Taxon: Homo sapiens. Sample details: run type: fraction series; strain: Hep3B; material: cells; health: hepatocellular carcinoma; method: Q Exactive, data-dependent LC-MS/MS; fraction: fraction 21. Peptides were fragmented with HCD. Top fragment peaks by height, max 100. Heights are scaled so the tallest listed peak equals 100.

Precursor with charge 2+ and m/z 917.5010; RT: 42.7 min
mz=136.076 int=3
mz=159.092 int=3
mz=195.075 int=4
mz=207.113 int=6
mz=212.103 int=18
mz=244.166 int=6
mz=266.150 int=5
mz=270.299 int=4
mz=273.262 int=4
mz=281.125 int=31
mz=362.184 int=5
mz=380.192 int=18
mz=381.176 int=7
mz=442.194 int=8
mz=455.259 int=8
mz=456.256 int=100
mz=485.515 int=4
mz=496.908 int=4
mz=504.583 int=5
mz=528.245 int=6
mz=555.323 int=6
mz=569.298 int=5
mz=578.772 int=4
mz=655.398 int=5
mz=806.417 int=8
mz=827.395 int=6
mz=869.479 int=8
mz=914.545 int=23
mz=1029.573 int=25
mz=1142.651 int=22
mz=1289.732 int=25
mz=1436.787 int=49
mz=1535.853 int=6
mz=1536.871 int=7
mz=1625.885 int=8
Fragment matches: y4 456.256; y5 +V 555.323; y8 +FLV 914.545; y9 +D 1029.573; y10 +L 1142.651; y11 +F 1289.732; y12 +F 1436.787; y13 +V 1535.853; b2 +NP 212.103; b2-NH3 195.075; b3-H2O 281.125; b4-H2O 380.192; b4-NH3 381.176; b5-NH3 528.245
Proposed peptide: NPSVFFLDFLVVPPSR (very high, 99%)
Formula: C89H132N20O22; Error: +2.7 ppm; Taxon: Homo sapiens; Residues the ladder does not order: N1-P2, F9-V11, P13-R16